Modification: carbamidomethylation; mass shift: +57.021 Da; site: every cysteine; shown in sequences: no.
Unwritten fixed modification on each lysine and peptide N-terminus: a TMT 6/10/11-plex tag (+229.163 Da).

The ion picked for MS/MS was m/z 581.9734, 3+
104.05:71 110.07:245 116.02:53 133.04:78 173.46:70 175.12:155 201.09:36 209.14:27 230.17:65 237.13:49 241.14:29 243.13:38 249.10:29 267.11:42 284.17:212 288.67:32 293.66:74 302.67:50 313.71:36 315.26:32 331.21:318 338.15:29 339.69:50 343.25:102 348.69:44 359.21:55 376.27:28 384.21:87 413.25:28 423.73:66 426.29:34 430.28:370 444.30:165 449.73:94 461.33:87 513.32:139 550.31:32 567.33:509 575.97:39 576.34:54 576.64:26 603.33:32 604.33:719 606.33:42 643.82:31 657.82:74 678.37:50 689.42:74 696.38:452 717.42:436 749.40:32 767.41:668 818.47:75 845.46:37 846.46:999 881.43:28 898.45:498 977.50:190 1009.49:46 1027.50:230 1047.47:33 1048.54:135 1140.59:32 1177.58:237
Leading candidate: ITCLEMAEHVGVR (secure, 99%)
PTMs: only the fixed ones
Calculated monoisotopic mass: 1742.9011 Da
From protein: sphingolipid C(9)-methyltransferase (CTHT_0071450, G0SFN1)
Protein's organism: Chaetomium thermophilum
Neutral mass: 1742.898 Da
What each peak is: [(104.05, "immonium M"), (110.07, "immonium H"), (133.04, "immonium C(cam)"), (175.12, "y1"), (201.09, "int AE"), (209.14, "int HV-CO"), (230.17, "whole tag"), (237.13, "int HV"), (243.13, "int LE"), (249.10, "int EH-H2O"), (267.11, "int EH"), (284.17, "y5++"), (315.26, "a1"), (331.21, "y3"), (338.15, "int AEH"), (339.69, "y6-H2O++"), (343.25, "b1"), (348.69, "y6++"), (384.21, "y7++"), (413.25, "y4-NH3"), (426.29, "b2-H2O"), (430.28, "y4"), (444.30, "b2"), (449.73, "y8++"), (550.31, "y5-NH3"), (567.33, "y5"), (575.97, "precursor-H2O+++"), (604.33, "b3"), (657.82, "b9++"), (678.37, "y6-H2O"), (689.42, "a4"), (696.38, "y6"), (717.42, "b4"), (749.40, "y7-H2O"), (767.41, "y7"), (818.47, "a5"), (846.46, "b5"), (881.43, "y8-NH3"), (898.45, "y8"), (977.50, "b6"), (1009.49, "y9-H2O"), (1027.50, "y9"), (1048.54, "b7"), (1140.59, "y10"), (1177.58, "b8")]

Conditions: Species sampled: Thermochaetoides thermophila. Sample details: strain: CGMCC 3.17990; material: mycelium; medium: CCM medium; time: 3 days growth; temperature: 30, 50 and 55 °C mixed in one TMT set; fraction: 3. Proteolysis was carried out with trypsin. Instrument: Q Exactive Plus, HCD.